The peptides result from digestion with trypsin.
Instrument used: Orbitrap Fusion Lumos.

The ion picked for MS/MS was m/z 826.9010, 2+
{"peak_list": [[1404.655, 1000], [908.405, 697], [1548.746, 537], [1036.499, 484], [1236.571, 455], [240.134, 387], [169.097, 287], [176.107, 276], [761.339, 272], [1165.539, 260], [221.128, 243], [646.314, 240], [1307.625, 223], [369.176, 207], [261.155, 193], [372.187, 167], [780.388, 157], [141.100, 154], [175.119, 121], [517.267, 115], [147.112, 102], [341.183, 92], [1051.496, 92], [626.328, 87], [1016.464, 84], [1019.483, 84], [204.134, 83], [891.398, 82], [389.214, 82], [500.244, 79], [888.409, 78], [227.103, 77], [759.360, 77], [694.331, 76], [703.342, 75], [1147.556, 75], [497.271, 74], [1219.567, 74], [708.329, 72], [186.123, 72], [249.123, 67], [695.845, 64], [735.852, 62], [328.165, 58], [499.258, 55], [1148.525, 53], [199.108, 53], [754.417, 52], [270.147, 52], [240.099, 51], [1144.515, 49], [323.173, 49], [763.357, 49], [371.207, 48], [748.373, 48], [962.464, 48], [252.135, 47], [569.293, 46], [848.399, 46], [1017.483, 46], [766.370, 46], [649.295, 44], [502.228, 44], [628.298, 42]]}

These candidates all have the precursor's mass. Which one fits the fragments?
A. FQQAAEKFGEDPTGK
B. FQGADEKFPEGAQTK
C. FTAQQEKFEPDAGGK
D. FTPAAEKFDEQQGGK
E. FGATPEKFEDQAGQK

D, which is FTPAAEKFDEQQGGK.

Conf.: confident, 99%
Peaks accounted for:
141.100	internal PA-CO
147.112	y1
169.097	internal PA
186.123	y2-H2O
199.108	internal TP
204.134	y2
221.128	a2
240.134	internal PAA
249.123	b2
261.155	y3
328.165	b3-H2O
341.183	internal TPAA
369.176	internal PAAE
372.187	y4-NH3
389.214	y4
497.271	internal PAAEK
500.244	y5-NH3
517.267	y5
628.298	y6-H2O
646.314	y6
694.331	y13-NH3++
761.339	y7
908.405	y8
1019.483	y9-NH3
1036.499	y9
1148.525	y10-NH3
1165.539	y10
1219.567	y11-NH3
1236.571	y11
1307.625	y12
1404.655	y13